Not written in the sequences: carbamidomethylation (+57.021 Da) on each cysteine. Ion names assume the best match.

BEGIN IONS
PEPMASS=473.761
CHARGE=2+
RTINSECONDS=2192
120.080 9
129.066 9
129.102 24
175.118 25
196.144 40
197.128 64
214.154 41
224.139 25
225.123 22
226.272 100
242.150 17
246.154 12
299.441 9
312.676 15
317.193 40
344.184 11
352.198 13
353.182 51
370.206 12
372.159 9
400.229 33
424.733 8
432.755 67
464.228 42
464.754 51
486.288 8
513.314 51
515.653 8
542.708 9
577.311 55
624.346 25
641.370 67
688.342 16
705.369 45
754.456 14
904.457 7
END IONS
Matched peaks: y1 = 175.118, y2 = 246.154, y3 = 317.193, y4 = 464.228, y5 = 577.311, y6 = 705.369, b2 = 242.150, b3 = 370.206, y4-CH4SO = 400.229, y5-CH4SO = 513.314, y6-CH4SO = 641.370, y6-NH3 = 688.342, y7-CH4SO = 754.456, b2-H2O = 224.139, b2-NH3 = 225.123, b3-H2O = 352.198, b3-NH3 = 353.182, a2 = 214.154, p-H2O++ = 464.754
Hits:
1. QLQLM[Oxidation]AAR - 99%
Mods: oxidation on M5
Bonds covered: 6 of 7
From protein: Low-CO2 inducible protein LCIC (LciC, Q75NZ1)
Position in protein: 342-349
Order taken from the database: Q1-L2

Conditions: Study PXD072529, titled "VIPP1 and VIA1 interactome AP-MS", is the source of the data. Species in the dataset: Synechocystis sp. PCC 6803 and Chlamydomonas reinhardtii. Sample details: extract: co-immunoprecipitation eluate, in-gel trypsin digest. The digest was prepared with trypsin. Tandem mass spectra were obtained by HCD.